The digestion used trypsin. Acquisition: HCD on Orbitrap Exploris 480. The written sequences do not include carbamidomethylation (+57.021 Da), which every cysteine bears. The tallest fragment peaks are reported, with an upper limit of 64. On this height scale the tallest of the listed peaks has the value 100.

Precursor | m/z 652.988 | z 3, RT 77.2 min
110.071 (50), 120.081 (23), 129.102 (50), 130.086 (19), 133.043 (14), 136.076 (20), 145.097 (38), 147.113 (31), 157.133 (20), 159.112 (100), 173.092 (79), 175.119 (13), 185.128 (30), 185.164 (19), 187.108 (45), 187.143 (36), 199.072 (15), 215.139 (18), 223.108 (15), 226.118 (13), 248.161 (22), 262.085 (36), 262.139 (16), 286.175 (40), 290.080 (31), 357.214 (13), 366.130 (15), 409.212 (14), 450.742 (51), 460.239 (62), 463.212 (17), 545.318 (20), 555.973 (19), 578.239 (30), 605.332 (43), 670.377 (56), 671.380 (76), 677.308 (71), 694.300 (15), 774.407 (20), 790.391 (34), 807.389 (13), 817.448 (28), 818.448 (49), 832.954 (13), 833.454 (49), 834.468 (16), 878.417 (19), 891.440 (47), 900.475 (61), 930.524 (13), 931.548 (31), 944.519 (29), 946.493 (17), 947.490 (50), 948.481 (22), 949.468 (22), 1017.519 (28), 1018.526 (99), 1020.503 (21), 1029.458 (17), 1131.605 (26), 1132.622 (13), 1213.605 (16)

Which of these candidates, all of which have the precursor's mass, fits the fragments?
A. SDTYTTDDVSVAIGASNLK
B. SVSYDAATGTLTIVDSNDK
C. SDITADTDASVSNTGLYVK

Candidate B: SVSYDAATGTLTIVDSNDK. The b and y ion matches total 1 for A, 9 for B and 1 for C.

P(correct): 0.90
Labelled peaks: 147.113 y1 | 262.139 y2 | 463.212 y4 | 578.239 y5 | 677.308 y6 | 790.391 y7 | 891.440 y8 | 187.108 b2 | 694.300 b7 | 129.102 y1-H2O | 130.086 y1-NH3 | 223.108 y4-H2O²⁺ | 159.112 a2 | 366.130 internal-SYD | 136.076 imm. Y